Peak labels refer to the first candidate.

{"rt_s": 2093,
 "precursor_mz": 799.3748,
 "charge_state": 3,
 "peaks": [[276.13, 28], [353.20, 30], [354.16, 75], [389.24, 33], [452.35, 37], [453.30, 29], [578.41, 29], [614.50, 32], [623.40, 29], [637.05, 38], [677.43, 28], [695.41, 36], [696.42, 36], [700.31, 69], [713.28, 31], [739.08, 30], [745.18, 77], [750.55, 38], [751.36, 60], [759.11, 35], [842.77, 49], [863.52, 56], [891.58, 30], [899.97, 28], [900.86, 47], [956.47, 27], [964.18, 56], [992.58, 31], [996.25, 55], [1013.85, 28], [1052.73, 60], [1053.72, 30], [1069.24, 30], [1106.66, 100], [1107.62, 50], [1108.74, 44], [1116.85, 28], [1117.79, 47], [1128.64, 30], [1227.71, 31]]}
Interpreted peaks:
276.13	y2 +EK
389.24	y3 +L
700.31	y6 +SSH
863.52	y7 +Y
1128.64	y9 +NE(na)
1227.71	y10 +V
614.50	y10^2
842.77	y14^2
899.97	y15^2 +D
964.18	y16^2 +K
1013.85	y17^2 +V
713.28	b6
956.47	b8 +NE
353.20	b3-H2O
1116.85	b19-H2O^2 or b19-NH3^2
Possible sequences:
1. QNQVKDNENVVNEYSSHLEK plus a sodium ion in place of a proton (+21.982 Da), site not determined | 0.90
Neutral mass: 2395.103 Da

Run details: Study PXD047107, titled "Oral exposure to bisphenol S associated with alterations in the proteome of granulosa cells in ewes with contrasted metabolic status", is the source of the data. Species sampled: Ovis aries. Sample details: strain: Ile-de-France; material: granulosa cells from preovulatory follicles; fraction: gel band 1. Digestion was done with trypsin. Instrument: LTQ Orbitrap Velos. Low-resolution MS/MS; allow 0.5 m/z on fragment masses.